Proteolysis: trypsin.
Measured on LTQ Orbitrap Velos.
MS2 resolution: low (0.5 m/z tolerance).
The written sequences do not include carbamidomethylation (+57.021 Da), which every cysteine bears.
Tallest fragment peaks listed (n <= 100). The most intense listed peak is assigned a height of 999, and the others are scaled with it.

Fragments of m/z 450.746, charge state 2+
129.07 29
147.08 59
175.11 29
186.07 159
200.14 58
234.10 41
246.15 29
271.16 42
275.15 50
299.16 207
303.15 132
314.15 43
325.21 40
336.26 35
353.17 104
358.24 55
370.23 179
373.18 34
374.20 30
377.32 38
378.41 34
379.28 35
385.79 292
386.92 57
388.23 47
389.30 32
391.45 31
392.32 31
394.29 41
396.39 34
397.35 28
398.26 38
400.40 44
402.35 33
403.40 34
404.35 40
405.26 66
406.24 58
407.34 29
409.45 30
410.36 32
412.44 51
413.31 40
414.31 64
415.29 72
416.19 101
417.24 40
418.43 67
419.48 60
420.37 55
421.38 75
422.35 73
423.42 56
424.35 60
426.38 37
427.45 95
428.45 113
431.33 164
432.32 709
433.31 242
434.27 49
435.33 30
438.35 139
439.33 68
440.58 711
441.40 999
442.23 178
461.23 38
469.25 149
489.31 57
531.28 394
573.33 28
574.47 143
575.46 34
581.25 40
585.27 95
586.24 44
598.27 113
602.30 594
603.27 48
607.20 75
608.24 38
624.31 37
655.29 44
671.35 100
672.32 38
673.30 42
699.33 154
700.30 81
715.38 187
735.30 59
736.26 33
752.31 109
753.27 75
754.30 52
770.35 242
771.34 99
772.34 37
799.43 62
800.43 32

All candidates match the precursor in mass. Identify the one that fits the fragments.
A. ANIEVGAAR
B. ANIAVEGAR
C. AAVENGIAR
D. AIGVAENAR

B - ANIAVEGAR. Looking at matched b and y ions, we get 11 for A, 15 for B, 6 for C and 7 for D.

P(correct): 99%
What each peak is:
441.40,precursor-H2O++
432.32,y4
602.30,y6
531.28,y5
433.31,y4 13C
299.16,b3
715.38,y7
370.23,b4
186.07,b2
469.25,b5
303.15,y3
598.27,b6
353.17,b4-NH3
585.27,y6-NH3
603.27,y6 13C
586.24,y6-NH3 13C
655.29,b7
271.16,a3
581.25,b6-NH3
246.15,y2
175.11,y1